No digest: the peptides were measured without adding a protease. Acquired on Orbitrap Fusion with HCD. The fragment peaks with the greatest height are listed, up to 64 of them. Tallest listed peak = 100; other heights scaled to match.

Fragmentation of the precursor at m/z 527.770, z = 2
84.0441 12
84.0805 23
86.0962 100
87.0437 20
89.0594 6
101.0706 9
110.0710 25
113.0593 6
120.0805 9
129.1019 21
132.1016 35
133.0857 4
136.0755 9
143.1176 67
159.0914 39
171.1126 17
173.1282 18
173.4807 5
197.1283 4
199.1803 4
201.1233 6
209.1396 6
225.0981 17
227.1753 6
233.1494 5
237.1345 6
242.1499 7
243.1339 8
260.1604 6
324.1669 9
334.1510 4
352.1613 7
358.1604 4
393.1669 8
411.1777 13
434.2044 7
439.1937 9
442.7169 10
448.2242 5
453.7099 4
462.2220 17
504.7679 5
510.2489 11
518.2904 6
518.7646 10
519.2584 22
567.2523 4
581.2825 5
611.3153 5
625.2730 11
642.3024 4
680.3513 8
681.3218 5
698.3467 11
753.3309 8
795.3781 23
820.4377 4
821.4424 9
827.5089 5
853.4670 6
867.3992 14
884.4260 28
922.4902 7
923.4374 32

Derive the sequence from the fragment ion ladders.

Since the precursor at m/z 527.770 has charge 2+, its neutral mass is 1053.525 Da.

We read the y series from the C-terminus, starting from water plus a proton (19.018):
y1 132.1016: +113.0838 = L/I
y2 260.1604: +128.0588 = Q
y? 611.3153: +351.1549 = a stretch of undetermined residues
y? 698.3467: +87.0314 = S
y? 884.4260: +186.0793 = W
Beyond the last y ion, up to the whole peptide (MH+): 170.11 = tentatively A + V, or G + L/I, order unknown

The b series is read from the N-terminus and starts from a proton (1.007):
b2 171.1126: +170.1053 = tentatively A + V, or G + L/I, order unknown
b? 581.2825: +410.1699 = a stretch of undetermined residues
b? 680.3513: +99.0688 = V
b? 795.3781: +115.0268 = D
b? 923.4374: +128.0593 = Q
Between the last b ion and the whole peptide (MH+ - H2O): 113.08 = L/I

Between the cleavages of b 581.2825 and y 611.3153, by the precursor mass: 137.06 = H

From these steps alone: [170.1053]WSHVDQL. L = Leu or Ile.

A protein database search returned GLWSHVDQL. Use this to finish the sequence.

- GL: calculated 170.106, observed 170.1053
Total: 1053.524 Da calculated, 1053.525 Da from the precursor.

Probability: 99%
Assigned peaks:
84.0441  Imm-Q-NH3
86.0962  Imm-L/I
101.0706  Imm-Q
110.0710  Imm-H
132.1016  y1+
143.1176  a2+
159.0914  Imm-W
171.1126  b2+
209.1396  int. HV-CO
225.0981  int. SH
237.1345  int. HV
242.1499  y2-H2O+
243.1339  y2-NH3+
260.1604  y2+
324.1669  int. SHV
352.1613  int. HVD
358.1604  y3-NH3+
393.1669  int. WSH-H2O
411.1777  int. WSH
434.2044  y7-NH3++
439.1937  int. SHVD
442.7169  y7++
453.7099  b8-NH3++
462.2220  b8++
510.2489  int. WSHV
518.7646  parent-H2O++
519.2584  parent-NH3++
581.2825  b5+
611.3153  y5+
680.3513  b6+
681.3218  y6-NH3+
698.3467  y6+
795.3781  b7+
867.3992  y7-NH3+
884.4260  y7+
923.4374  b8+